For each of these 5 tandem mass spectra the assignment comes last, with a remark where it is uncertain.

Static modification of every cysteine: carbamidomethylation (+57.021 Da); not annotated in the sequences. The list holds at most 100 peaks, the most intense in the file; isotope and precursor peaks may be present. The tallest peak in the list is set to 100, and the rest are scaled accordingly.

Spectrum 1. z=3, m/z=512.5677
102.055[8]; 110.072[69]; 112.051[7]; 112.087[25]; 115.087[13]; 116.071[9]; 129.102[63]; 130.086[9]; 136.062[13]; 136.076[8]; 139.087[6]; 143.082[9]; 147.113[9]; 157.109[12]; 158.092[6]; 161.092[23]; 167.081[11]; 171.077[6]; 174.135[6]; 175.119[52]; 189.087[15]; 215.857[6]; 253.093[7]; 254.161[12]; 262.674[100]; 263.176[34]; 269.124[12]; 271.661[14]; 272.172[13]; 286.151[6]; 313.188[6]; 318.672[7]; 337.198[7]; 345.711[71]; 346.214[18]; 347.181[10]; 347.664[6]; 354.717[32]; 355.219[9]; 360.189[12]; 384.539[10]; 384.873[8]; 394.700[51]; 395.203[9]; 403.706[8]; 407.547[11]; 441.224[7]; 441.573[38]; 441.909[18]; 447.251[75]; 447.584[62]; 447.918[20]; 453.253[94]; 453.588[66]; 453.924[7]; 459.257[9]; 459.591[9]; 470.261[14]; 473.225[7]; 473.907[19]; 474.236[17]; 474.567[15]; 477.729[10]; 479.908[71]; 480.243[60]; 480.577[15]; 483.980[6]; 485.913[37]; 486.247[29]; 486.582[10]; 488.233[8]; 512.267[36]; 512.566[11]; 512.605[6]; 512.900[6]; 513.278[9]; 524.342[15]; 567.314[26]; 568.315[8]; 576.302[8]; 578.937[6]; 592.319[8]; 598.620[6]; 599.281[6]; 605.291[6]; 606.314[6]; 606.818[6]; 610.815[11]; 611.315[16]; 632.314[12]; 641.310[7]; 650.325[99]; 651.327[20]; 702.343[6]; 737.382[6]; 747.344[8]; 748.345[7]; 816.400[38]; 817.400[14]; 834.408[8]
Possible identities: not identified

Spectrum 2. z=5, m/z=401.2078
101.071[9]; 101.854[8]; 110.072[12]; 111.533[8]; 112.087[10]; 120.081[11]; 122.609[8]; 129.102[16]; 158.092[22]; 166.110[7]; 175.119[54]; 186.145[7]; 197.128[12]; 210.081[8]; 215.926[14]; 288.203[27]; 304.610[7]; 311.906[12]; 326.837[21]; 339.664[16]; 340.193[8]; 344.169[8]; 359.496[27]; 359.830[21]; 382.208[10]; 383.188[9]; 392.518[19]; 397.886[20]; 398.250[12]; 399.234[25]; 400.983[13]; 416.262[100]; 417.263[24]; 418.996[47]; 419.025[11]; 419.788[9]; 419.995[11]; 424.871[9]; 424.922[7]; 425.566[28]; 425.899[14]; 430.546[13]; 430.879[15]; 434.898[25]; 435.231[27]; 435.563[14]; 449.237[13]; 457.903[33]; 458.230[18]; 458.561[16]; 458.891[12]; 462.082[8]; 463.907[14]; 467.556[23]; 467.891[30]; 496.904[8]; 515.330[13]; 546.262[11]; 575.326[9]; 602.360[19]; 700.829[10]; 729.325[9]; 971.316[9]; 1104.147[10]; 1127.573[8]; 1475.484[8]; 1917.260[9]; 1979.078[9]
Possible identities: {"RRSTS(ph)HDRVPQSVQIR": "weak", "RRS(ph)TSHDRVPQSVQIR": "very weak", "RRST(ph)SHDRVPQSVQIR": "very weak"}
Peak annotations for the first candidate: 416.262 y3+ | 175.119 y1+ | 467.891 b11+++ iso1 | 288.203 y2+ | 359.496 b8+++ | 399.234 y3-NH3+ | 417.263 y3+ iso1 | 467.556 b11+++ | 158.092 y1-NH3+ | 359.830 b8+++ iso1 | 602.360 y5+ | 392.518 b9+++ | 515.330 y4+ | 398.250 y3-H2O+ | 110.072 immonium H | 112.087 immonium R-NH3 | 700.829 b11++ | 101.071 immonium Q | 424.871 b10+++

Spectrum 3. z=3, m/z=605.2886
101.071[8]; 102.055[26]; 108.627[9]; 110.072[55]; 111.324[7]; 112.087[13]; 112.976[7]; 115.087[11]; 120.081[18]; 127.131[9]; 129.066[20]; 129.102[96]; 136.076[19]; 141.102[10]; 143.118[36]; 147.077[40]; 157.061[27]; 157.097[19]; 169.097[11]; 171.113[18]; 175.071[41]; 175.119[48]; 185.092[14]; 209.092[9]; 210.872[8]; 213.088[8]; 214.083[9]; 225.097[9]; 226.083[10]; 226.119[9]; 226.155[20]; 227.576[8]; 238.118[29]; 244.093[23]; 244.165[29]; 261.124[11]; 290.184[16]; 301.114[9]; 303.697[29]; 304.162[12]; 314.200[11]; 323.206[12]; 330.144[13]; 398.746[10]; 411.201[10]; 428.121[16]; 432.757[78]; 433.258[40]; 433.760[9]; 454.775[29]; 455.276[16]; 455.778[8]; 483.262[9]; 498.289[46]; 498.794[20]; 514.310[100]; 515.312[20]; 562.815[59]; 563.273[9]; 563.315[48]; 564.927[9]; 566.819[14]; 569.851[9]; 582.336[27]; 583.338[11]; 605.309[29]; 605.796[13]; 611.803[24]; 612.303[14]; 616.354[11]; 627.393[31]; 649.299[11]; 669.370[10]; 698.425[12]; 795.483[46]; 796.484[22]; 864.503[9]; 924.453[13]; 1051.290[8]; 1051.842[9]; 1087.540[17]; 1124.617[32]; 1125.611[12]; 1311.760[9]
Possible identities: {"SSSSSGVPYS(ph)PAIPNKR": "very strong"}
Mods: phosphorylation on S10
Residues whose order the peaks leave open: S3-V7, Y9-S10, P14-K16
Peak annotations: 514.310 y4+ | 129.102 int. GV-CO | 432.757 y8-H3PO4++ | 562.815 y10-H3PO4++ | 563.315 y10-H3PO4++ iso1 | 175.119 y1+ | 795.483 y7+ | 175.071 b2+ | 433.258 y8-H3PO4++ iso1 | 147.077 a2+ | 1124.617 y10-H3PO4+ | 627.393 y5+ | 157.061 b2-H2O+ | 611.803 y10++ | 244.093 b3-H2O+ | 796.484 y7+ iso1 | 515.312 y4+ iso1 | 136.076 immonium Y | 157.097 int. GV | 428.121 int. PYS(ph) | 612.303 y10++ iso1 | 112.087 immonium R-NH3 | 1125.611 y10-H3PO4+ iso1 | 698.425 y6+ | 169.097 int. PA | 261.124 int. PY | 314.200 y5++ | 141.102 int. PA-CO | 563.273 y9++ | 433.760 y8-H3PO4++ iso2 | 864.503 y8-H3PO4+

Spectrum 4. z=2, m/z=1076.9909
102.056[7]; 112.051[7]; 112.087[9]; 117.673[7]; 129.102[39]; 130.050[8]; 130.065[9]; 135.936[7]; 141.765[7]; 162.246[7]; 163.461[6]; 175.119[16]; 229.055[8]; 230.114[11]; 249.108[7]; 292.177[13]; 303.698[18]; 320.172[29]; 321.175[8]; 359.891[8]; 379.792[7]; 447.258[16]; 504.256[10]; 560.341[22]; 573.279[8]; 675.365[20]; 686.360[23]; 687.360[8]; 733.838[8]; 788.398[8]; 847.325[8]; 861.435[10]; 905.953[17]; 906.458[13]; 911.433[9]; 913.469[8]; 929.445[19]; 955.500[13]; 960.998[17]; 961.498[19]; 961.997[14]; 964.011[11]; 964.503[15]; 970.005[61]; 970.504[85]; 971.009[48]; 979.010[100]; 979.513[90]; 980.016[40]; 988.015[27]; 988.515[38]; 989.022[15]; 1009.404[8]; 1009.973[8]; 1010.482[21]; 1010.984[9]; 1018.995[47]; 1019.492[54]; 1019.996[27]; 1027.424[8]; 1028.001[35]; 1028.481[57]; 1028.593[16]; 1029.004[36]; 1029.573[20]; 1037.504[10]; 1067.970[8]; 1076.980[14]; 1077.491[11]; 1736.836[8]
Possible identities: no confident match

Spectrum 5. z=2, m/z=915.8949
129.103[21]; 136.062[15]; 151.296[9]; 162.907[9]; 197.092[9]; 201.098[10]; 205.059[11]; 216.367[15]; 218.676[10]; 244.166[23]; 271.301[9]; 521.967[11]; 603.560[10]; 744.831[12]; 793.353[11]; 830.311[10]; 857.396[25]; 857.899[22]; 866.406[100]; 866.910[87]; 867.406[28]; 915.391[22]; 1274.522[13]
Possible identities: unassigned

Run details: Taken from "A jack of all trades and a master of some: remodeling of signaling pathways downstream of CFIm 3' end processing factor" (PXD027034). The sample was sourced from Homo sapiens. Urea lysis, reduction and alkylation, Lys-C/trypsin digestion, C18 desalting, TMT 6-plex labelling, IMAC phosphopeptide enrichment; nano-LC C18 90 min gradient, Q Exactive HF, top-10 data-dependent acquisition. Analysis was carried out on Q Exactive HF.